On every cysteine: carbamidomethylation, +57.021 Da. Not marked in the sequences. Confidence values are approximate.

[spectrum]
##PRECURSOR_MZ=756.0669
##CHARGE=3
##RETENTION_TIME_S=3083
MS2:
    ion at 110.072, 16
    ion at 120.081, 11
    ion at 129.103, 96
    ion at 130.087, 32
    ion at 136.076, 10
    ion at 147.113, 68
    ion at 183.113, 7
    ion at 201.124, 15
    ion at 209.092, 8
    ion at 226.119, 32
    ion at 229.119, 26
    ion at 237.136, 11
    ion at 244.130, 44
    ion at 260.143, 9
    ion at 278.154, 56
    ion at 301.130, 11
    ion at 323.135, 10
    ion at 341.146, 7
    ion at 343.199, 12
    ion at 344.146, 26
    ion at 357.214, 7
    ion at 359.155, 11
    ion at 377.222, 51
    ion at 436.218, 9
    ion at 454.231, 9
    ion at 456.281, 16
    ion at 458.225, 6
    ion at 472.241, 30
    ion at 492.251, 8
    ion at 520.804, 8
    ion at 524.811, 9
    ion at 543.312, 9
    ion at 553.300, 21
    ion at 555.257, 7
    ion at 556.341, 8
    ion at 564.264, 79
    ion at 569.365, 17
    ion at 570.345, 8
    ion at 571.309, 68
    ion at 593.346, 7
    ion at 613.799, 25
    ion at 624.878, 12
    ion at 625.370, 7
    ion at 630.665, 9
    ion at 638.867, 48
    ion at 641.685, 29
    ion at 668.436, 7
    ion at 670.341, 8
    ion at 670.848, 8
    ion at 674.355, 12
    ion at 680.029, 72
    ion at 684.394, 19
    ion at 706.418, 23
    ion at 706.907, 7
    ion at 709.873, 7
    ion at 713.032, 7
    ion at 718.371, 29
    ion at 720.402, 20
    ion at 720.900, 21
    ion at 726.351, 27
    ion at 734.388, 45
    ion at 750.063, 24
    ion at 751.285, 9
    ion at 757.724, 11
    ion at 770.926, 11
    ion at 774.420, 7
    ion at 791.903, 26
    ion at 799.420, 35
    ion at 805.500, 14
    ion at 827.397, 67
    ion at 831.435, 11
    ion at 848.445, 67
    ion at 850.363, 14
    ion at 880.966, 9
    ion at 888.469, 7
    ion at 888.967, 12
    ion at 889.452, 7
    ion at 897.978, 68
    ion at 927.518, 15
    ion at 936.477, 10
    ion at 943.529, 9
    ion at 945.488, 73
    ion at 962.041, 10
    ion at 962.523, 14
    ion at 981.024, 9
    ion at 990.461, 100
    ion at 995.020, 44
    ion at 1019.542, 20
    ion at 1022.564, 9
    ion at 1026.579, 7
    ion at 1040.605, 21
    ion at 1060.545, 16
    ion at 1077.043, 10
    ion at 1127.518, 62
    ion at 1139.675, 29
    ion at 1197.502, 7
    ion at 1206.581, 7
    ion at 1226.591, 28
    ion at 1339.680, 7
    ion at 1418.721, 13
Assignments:
* 110.072 = H immonium
* 120.081 = F immonium
* 129.103 = y1-H2O
* 130.087 = y1-NH3
* 136.076 = Y immonium
* 147.113 = y1
* 201.124 = a2
* 229.119 = b2
* 237.136 = int VH
* 244.130 = int DK
* 260.143 = y2-H2O
* 278.154 = y2
* 301.130 = int HY
* 343.199 = int DKV
* 344.146 = b3
* 357.214 = int LDK
* 359.155 = int DDK
* 377.222 = y3
* 454.231 = b4-H2O
* 456.281 = int DKVL
* 458.225 = int DDKV
* 472.241 = b4
* 492.251 = y4
* 520.804 = b9^2+
* 543.312 = a5
* 553.300 = b5-H2O
* 555.257 = y9-H2O^2+
* 564.264 = y9^2+
* 571.309 = b5
* 613.799 = y10^2+
* 638.867 = b11^2+
* 641.685 = y16^3+
* 670.341 = y11^2+
* 670.848 = y11^2+ iso1
* 680.029 = y17^3+
* 684.394 = b6
* 718.371 = y18^3+
* 720.402 = b12^2+
* 720.900 = b12^2+ iso1
* 726.351 = y6
* 734.388 = y12^2+
* 750.063 = precursor-H2O^3+
* 770.926 = b13^2+
* 791.903 = y13^2+
* 799.420 = b7
* 827.397 = y7
* 848.445 = y14^2+
* 888.967 = y15-H2O^2+
* 897.978 = y15^2+
* 927.518 = b8
* 936.477 = b16-H2O^2+
* 945.488 = b16^2+
* 990.461 = y8
* 995.020 = b17^2+
* 1019.542 = y17^2+
* 1040.605 = b9
* 1060.545 = b18^2+
* 1077.043 = y18^2+
* 1127.518 = y9
* 1139.675 = b10
* 1226.591 = y10
* 1339.680 = y11
Proposed peptides:
* LDDKVLDKIVHYTSFDVMK [99%]
PTMs: none | Chemical formula: C103H164N24O31S | Calculated monoisotopic mass: 2265.1715 Da | Stretches of unproven order: S14-F15

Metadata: The analysed material came from Homo sapiens. Enzymatic digestion was performed using trypsin. The fragmentation method was HCD.